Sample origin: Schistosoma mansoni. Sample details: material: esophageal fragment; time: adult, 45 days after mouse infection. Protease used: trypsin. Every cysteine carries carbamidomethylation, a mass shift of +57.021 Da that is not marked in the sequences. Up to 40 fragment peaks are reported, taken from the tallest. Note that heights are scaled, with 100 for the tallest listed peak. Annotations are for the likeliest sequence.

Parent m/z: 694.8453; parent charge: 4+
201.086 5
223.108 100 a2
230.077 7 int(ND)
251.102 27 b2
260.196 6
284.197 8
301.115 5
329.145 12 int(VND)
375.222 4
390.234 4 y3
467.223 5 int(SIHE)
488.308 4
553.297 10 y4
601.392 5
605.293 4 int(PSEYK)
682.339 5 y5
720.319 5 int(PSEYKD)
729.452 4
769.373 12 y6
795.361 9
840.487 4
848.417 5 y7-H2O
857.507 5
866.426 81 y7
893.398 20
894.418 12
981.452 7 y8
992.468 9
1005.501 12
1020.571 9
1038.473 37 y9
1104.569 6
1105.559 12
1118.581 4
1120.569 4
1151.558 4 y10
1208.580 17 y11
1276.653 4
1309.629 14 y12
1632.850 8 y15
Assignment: SYVNDVSIHEPILTGLGDPSEYKDK 99%
Modified residues: none; Elemental formula: C123H190N30O43; Matched intensity: 71%; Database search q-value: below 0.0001; Measured neutral mass: 2775.352 Da